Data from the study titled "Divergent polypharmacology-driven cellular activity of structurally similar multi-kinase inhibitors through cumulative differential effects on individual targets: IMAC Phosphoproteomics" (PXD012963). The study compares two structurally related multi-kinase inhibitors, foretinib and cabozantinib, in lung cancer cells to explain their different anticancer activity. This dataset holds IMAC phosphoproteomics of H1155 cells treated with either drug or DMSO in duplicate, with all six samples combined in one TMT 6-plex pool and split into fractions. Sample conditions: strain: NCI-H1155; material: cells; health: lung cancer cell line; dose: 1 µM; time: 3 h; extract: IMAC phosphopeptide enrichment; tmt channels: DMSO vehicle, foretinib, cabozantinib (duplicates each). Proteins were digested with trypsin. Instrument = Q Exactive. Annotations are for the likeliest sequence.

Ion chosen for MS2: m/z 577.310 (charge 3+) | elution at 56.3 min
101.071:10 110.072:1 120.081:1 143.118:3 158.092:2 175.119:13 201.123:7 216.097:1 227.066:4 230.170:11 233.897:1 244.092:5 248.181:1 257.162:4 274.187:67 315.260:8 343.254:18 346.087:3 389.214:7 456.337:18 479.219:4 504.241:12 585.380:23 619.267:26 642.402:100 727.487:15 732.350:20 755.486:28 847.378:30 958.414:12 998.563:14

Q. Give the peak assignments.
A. 175.119 -> y1; 274.187 -> y2; 389.214 -> y3; 504.241 -> y4; 619.267 -> y5; 732.350 -> y6; 847.378 -> y7; 343.254 -> b1; 456.337 -> b2; 585.380 -> b3; 642.402 -> b4; 755.486 -> b5; 998.563 -> b7; 158.092 -> y1-17; 257.162 -> y2-17; 958.414 -> y8-17; 479.219 -> y8-18(2+); 315.260 -> a1; 727.487 -> a5; 216.097 -> internal-QD-28; 244.092 -> internal-QD; 346.087 -> internal-DDD; 101.071 -> Q immonium; 230.170 -> tag ion

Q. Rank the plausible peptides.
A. [+229.1629]-IIEGLQDLDDDVR
Estimated confidence: near certain, 99%

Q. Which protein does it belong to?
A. TATA-binding protein-associated factor 172 (BTAF1, O14981), residues 435 to 447.

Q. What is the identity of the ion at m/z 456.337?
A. Peak m/z 456.337 -> b2: the first 2 residues (II), charge 1+.